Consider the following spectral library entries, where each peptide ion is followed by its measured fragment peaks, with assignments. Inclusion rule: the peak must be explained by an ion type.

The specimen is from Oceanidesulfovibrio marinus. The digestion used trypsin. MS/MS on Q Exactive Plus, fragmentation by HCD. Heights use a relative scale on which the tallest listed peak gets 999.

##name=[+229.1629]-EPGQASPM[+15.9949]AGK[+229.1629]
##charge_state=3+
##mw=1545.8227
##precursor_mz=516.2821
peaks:
Mz:101.071 ab:58 assignment:Imm-Q
Mz:159.076 ab:34 assignment:internal AS
Mz:167.081 ab:49 assignment:internal SP-H2O
Mz:185.092 ab:28 assignment:internal SP
Mz:230.170 ab:300 assignment:intact tag
Mz:245.095 ab:312 assignment:internal PM[+15.9949]
Mz:283.139 ab:42 assignment:internal PGQ
Mz:294.189 ab:68 assignment:y4-CH4SO 2+
Mz:316.132 ab:85 assignment:internal PM[+15.9949]A
Mz:326.188 ab:116 assignment:y4 2+
Mz:331.217 ab:51 assignment:a1
Mz:342.715 ab:348 assignment:y5-CH4SO 2+
Mz:354.177 ab:29 assignment:internal PGQA
Mz:359.212 ab:416 assignment:b1
Mz:374.714 ab:999 assignment:y5 2+
Mz:376.275 ab:191 assignment:y1
Mz:418.230 ab:34 assignment:y6 2+
Mz:433.296 ab:539 assignment:y2
Mz:495.280 ab:35 assignment:b3-H2O
Mz:504.333 ab:838 assignment:y3
Mz:510.278 ab:41 assignment:precursor-H2O 3+
Mz:513.286 ab:168 assignment:b3
Mz:587.371 ab:195 assignment:y4-CH4SO
Mz:613.348 ab:78 assignment:a4
Mz:641.345 ab:487 assignment:b4
Mz:651.370 ab:163 assignment:y4
Mz:684.427 ab:230 assignment:y5-CH4SO
Mz:712.382 ab:315 assignment:b5
Mz:748.423 ab:146 assignment:y5
Mz:771.417 ab:103 assignment:a6
Mz:781.402 ab:101 assignment:b6-H2O
Mz:799.414 ab:399 assignment:b6
Confidence: near certain